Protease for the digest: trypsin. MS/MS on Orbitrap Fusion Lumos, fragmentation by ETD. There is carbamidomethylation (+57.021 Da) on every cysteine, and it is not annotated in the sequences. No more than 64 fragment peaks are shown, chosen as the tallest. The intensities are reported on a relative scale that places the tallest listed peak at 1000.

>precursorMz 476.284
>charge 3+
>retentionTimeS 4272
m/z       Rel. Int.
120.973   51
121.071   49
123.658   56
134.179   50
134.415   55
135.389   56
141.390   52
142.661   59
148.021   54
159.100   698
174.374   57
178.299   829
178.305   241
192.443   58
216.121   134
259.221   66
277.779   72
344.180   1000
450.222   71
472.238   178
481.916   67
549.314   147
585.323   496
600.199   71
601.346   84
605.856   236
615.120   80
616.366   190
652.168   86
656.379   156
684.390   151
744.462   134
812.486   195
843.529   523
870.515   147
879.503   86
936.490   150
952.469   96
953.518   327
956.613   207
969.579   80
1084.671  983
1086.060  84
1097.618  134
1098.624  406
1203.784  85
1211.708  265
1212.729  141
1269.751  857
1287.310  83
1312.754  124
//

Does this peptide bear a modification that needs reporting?
No, there is none to report.

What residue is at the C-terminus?
Arginine, i.e. R.

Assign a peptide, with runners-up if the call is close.
  VTLEVGKVIQQGR 0.99

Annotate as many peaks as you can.
mz,ion
159.100,z_1
216.121,z_2
344.180,z_3
472.238,z_4
549.314,z_10++
585.323,z_5
605.856,z_11++
616.366,c_6
656.379,z_12++
684.390,z_6
744.462,c_7
812.486,z_7
843.529,c_8
870.515,z_8+H
956.613,c_9
969.579,z_9+H
1084.671,c_10
1097.618,z_10
1098.624,z_10+H
1211.708,z_11+H
1212.729,c_11
1269.751,c_12
1312.754,z_12+H

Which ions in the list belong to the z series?
z1, z2, z3, z4, z5, z6, z7, z10, z11 and z12.

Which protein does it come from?
Endothelial differentiation-related factor 1 (EDF1, O60869), residues 73 to 85.

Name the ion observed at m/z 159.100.
m/z 159.100 = z_1; the last residue (R), charge 1+.